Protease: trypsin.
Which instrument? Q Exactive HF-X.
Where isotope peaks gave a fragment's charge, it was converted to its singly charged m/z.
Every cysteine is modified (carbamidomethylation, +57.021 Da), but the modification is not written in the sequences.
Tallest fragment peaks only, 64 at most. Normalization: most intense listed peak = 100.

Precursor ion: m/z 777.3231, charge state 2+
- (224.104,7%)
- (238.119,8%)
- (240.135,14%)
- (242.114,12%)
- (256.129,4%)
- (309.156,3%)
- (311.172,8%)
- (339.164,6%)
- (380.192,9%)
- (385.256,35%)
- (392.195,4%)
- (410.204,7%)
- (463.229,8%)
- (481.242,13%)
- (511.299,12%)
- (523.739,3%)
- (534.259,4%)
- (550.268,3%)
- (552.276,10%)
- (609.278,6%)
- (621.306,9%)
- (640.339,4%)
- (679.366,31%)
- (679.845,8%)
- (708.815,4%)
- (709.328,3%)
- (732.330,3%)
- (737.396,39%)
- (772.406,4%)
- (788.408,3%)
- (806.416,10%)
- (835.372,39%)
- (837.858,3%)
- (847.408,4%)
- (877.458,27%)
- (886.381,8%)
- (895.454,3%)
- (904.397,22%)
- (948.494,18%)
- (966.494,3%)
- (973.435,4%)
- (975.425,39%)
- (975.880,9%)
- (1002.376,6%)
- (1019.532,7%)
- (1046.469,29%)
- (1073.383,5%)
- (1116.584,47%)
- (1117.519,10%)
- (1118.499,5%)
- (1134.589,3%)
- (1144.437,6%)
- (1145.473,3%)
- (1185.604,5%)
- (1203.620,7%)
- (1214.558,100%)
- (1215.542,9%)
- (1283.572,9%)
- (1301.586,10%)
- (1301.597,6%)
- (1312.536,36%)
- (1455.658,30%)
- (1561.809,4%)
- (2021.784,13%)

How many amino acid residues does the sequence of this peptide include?
Number of residues: 15.

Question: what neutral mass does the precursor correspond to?
The m/z less the proton mass (1.00728), all multiplied by 2, is 1552.632 Da.

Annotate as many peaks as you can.
224.10: b3-H2O
238.12: SPA-H2O internal
240.14: PAA internal
242.11: b3
256.13: SPA internal
311.17: a4
339.16: b4
385.26: y3
392.20: b5-H2O
410.20: b5
463.23: b6-H2O
481.24: b6
511.30: y5-H3PO4
523.74: y10-H3PO4++
552.28: b7
609.28: y5
621.31: b8-H3PO4
640.34: y6-H3PO4
737.40: y7-H3PO4
835.37: y7
904.40: y8-H3PO4
975.43: y9-H3PO4
1046.47: y10-H3PO4
1117.52: y11-H3PO4
1144.44: y10
1214.56: y12-H3PO4
1301.59: y13-H3PO4
1312.54: y12

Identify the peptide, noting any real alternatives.
#1 GPSPAAAS[+79.9663]PEGS[+79.9663]PLR (99%)

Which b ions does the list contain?
b3, b4, b5, b6 and b7.

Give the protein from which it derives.
GEM-interacting protein (GMIP, Q9P107), residues 912 to 926.

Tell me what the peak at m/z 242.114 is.
m/z 242.114 is assigned as b3, that is, the first 3 residues (GPS), charge 1+.

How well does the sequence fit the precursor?
The calculated m/z is 777.3235, so the error is -0.5 ppm.